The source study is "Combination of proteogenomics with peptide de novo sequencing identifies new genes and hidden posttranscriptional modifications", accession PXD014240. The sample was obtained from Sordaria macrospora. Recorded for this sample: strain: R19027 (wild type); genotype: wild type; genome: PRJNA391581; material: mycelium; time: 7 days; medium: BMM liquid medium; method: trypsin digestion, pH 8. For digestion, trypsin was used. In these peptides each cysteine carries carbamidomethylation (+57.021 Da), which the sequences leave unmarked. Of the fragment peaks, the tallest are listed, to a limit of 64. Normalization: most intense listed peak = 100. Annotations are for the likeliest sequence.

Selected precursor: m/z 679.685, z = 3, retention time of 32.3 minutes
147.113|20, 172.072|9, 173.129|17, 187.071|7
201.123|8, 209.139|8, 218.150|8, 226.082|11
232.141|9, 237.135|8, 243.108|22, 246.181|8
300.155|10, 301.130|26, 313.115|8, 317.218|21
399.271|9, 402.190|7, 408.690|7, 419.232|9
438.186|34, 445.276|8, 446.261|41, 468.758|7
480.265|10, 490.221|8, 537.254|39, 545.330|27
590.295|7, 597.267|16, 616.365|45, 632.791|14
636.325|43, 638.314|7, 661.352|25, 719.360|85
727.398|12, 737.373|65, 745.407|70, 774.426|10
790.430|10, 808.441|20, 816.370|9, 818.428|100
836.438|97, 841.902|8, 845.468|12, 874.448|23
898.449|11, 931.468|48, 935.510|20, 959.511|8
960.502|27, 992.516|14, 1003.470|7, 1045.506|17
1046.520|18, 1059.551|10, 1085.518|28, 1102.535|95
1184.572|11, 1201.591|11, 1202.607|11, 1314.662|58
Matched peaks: 147.113 y1 | 246.181 y2 | 317.218 y3 | 446.261 y4 | 545.330 y5 | 616.365 y6 | 745.407 y7 | 874.448 y8 | 931.468 y9 | 1045.506 y10 | 1102.535 y11 | 1201.591 y12 | 301.130 b2 | 438.186 b3 | 537.254 b4 | 636.325 b5 | 737.373 b6 | 836.438 b7 | 935.510 b8 | 992.516 b9 | 727.398 y7-H2O | 1085.518 y11-NH3 | 1184.572 y12-NH3 | 719.360 b6-H2O | 818.428 b7-H2O | 638.314 b12-NH3^2 | 808.441 a7 | 172.072 int. GN | 173.129 int. VT-CO | 187.071 int. GE | 201.123 int. VT | 209.139 int. HV-CO | 237.135 int. HV | 300.155 int. EAV
Leading candidate: YHHVVTVVGNGEEAVEAVK - very high
Mods: none
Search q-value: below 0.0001
Source protein: histidine kinase (SMACR_00616, A0A8S8ZHC5)
Location: 1108-1126
Taxon: Sordaria macrospora
Measured neutral mass: 2036.033 Da
Order taken from the database: Y1-H2
Probably mixed in: NQIGHEHYVDAISEVQAK [z=3] - 218.150 y2 | 243.108 b2 | 445.276 y4 | 661.352 y6 | 816.370 b7 | 845.468 y8 | 960.502 y9